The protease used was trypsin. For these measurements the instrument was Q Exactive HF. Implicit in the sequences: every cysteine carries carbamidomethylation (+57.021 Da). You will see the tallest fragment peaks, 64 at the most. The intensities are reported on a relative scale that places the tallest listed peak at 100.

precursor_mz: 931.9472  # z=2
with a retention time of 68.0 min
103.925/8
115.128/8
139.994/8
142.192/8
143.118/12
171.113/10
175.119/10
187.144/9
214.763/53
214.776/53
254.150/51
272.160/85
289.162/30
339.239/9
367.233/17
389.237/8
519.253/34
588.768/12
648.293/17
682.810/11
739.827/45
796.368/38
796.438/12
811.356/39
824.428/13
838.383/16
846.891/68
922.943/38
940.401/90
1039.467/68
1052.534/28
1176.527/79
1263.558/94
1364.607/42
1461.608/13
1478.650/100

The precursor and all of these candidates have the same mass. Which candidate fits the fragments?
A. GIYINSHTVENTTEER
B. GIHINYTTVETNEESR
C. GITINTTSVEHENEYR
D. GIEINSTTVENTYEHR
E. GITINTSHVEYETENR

Candidate E: GITINTSHVEYETENR. Ion types: b and y; matched: 3 for A, 3 for B, 10 for C, 3 for D and 20 for E.

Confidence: firm
Explained peaks:
1478.650	y_12
1263.558	y_10
940.401	y_7
272.160	b_3
1176.527	y_9
846.891	y_14++
1039.467	y_8
254.150	b_3-H2O
739.827	y_12++
1364.607	y_11
811.356	y_6
922.943	p-H2O++
796.368	y_13++
519.253	y_4
289.162	y_2
1052.534	b_10
648.293	y_5
367.233	b_4-H2O
838.383	y_14-NH3++
824.428	b_8
143.118	a_2
588.768	y_9++
682.810	y_11++
175.119	y_1
171.113	b_2